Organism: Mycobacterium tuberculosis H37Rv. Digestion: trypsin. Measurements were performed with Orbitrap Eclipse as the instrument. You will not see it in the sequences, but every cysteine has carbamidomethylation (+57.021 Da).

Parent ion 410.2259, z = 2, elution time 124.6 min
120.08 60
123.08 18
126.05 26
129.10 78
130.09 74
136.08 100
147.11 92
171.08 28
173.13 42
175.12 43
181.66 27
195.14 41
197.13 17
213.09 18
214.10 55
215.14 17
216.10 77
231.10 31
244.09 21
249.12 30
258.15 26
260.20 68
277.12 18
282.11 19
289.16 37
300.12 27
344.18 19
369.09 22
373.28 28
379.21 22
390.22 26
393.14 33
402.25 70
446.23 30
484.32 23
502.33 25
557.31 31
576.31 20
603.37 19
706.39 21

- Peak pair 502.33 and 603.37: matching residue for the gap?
  The gap comes to 101.04. The residue that fits is threonine (T), residue mass 101.05.

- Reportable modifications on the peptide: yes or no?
  No, none.

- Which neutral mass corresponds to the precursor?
  That works out to 818.437 Da: (m/z − 1.00728) × 2.

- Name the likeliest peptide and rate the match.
  1. ESTEILK 99%

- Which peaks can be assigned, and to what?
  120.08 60 unassigned
123.08 18 unassigned
126.05 26 unassigned
129.10 78 y1-H2O
130.09 74 y1-NH3
136.08 100 unassigned
147.11 92 y1
171.08 28 unassigned
173.13 42 unassigned
175.12 43 unassigned
181.66 27 unassigned
195.14 41 unassigned
197.13 17 unassigned
213.09 18 unassigned
214.10 55 unassigned
215.14 17 unassigned
216.10 77 unassigned
231.10 31 unassigned
244.09 21 unassigned
249.12 30 unassigned
258.15 26 unassigned
260.20 68 y2
277.12 18 unassigned
282.11 19 unassigned
289.16 37 unassigned
300.12 27 b3-H2O
344.18 19 TEI internal
369.09 22 unassigned
373.28 28 y3
379.21 22 unassigned
390.22 26 unassigned
393.14 33 unassigned
402.25 70 unassigned
446.23 30 unassigned
484.32 23 y4-H2O
502.33 25 y4
557.31 31 unassigned
576.31 20 unassigned
603.37 19 y5
706.39 21 unassigned

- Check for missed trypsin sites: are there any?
  None present.